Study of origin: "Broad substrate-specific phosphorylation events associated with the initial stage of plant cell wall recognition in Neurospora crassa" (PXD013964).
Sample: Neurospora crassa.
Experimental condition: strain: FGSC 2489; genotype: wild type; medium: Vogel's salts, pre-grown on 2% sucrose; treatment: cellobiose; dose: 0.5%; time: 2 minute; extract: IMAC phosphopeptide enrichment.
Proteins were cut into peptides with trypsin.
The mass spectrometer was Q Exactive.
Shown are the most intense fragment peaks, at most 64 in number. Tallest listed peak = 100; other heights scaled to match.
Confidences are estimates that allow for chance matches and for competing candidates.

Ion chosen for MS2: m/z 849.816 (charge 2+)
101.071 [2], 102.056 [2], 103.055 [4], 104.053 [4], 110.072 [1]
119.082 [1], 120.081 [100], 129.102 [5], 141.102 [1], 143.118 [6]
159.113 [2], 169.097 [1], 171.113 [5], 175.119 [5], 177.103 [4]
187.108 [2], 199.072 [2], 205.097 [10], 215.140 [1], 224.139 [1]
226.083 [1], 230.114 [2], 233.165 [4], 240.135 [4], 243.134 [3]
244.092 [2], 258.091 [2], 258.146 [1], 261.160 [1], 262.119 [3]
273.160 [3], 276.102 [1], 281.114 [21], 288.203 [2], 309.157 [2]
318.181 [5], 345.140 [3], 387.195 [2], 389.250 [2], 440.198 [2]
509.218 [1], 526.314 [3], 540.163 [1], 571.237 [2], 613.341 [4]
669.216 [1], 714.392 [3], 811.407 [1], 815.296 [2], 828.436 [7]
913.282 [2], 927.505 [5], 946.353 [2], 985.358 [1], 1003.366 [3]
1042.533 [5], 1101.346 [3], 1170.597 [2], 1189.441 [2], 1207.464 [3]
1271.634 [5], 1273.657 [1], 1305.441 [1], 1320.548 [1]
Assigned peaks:
- 281.114: y2 +FD
- 258.146: b2 +KE
- 669.216: b5 +ES(ph)D
- 913.282: b7 +ED
- 1101.346: b9 +MG
- 1305.441: b11 +FG
- 240.135: b2-H2O
- 571.237: b5-H3PO4
- 946.353: b8-H3PO4
- 1003.366: b9-H3PO4
- 1207.464: b11-H3PO4
- 1320.548: b12-H3PO4
- 143.118: int GL-CO
- 171.113: int GL
- 177.103: int GF-CO
- 205.097: int GF
- 233.165: int LF-CO
- 261.160: int LF
- 262.119: int GFG
- 318.181: int FGL
- 102.056: Imm-E
- 104.053: Imm-M
- 120.081: Imm-F
Interpretation: KEES(ph)DEDMGFGLFD
Conf.: secure
Runners-up: -
Chemical formula: C69H100N15O31PS | Bonds covered: 6 of 13 | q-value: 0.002 | Order taken from the database: K1-E2, E3-D5, E6-D7, M8-G9, F10-G11, F13-D14